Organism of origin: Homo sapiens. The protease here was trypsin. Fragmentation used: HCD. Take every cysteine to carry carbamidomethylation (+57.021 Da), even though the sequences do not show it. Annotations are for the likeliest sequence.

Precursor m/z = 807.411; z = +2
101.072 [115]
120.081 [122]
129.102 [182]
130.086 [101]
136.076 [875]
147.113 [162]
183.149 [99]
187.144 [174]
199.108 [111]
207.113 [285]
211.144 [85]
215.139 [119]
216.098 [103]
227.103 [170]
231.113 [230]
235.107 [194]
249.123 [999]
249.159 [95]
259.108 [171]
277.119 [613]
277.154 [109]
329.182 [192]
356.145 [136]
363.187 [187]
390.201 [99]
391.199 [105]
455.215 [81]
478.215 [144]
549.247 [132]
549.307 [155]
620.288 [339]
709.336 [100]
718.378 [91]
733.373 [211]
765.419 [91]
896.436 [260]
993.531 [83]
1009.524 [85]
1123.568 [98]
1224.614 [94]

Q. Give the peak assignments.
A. 147.113 y1, 363.187 y3, 478.215 y4, 549.247 y5, 620.288 y6, 733.373 y7, 896.436 y8, 1009.524 y9, 1123.568 y10, 1224.614 y11, 277.119 b2, 390.201 b3, 718.378 b6, 129.102 y1-H2O, 130.086 y1-NH3, 259.108 b2-H2O, 249.123 a2, 187.144 internal LT-CO, 215.139 internal LT, 216.098 internal TN, 249.159 internal YL-CO, 277.154 internal YL, 329.182 internal LTN, 391.199 internal NLY, 136.076 imm(Y)

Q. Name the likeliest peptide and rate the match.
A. {"(ac)-AYLTNLYIAADSEK": "90%"}

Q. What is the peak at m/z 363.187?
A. Identity of m/z 363.187: y3 - the last 3 residues (SEK), charge 1+.